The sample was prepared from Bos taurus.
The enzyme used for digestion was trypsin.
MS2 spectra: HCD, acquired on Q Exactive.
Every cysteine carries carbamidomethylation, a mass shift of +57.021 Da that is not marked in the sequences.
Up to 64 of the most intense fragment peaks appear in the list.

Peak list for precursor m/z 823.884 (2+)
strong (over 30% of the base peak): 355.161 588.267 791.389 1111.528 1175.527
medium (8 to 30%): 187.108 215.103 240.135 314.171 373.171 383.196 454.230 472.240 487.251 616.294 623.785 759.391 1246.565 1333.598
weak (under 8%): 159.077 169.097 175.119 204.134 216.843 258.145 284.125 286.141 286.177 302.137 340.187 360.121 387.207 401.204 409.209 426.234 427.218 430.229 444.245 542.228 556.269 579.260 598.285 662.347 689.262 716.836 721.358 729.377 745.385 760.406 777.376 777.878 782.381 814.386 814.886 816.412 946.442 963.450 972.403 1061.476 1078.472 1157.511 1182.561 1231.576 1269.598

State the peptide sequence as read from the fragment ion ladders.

The neutral mass calculated from the precursor m/z 823.884 and charge 2+ is 1645.753 Da.

The y ions, taken from the C-terminus, build up from water plus a proton (19.018):
y2 204.134: +185.116 = possibly G + K (order not shown)
y4 430.229: +226.095 = possibly E + P (order not shown)
y5 487.251: +57.022 = G
y6 616.294: +129.043 = E
y7 729.377: +113.083 = L/I
y8 816.412: +87.035 = S
y9 963.450: +147.038 = M(+15.99)
y10 1078.472: +115.022 = D
y11 1175.527: +97.055 = P
y12 1246.565: +71.038 = A
y13 1333.598: +87.033 = S
Step from the last y ion to MH+: 313.16 = a gap, left open

The b ions, taken from the N-terminus, build up from a proton (1.007):
b2 215.103: +214.096 = possibly D + V (order not shown)
b3 314.171: +99.068 = V
b4 401.204: +87.033 = S
b5 472.240: +71.036 = A

From these steps alone: [gap 214.096]VSAPDM(+15.99)SLEG[gap 226.095][gap 185.116]. Read L as L or I.

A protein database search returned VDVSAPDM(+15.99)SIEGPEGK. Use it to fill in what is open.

Gap 214.096 -> VD (214.095)
Gap 226.095 -> PE (226.095)
Gap 185.116 -> GK (185.116)
The whole peptide comes to 1645.751 Da, against 1645.753 measured.

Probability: 0.99
Assigned peaks:
- 1175.53: y11
- 588.27: y11++
- 1111.53: y11-CH4SO
- 487.25: y5
- 623.79: y12++
- 215.10: b2
- 373.17: internal-DVSA
- 1333.60: y13
- 1246.57: y12
- 616.29: y6
- 472.24: b5
- 240.14: internal-VSA-H2O
- 454.23: b5-H2O
- 314.17: b3
- 383.20: b4-H2O
- 187.11: a2
- 284.13: internal-APD
- 204.13: y2
- 401.20: b4
- 444.25: a5
- 963.45: y9
- 816.41: y8
- 430.23: y4
- 1269.60: y13-CH4SO
- 1078.47: y10
- 1182.56: y12-CH4SO
- 302.14: internal-DVS
- 1157.51: y11-H2O
- 258.15: internal-VSA
- 556.27: y11-CH4SO++
- 716.84: y14++
- 169.10: internal-AP
- 814.89: p-H2O++
- 729.38: y7
- 360.12: internal-PDM(+15.99)
- 159.08: internal-SA
- 579.26: y11-H2O++
- 286.18: a3
- 598.29: y6-H2O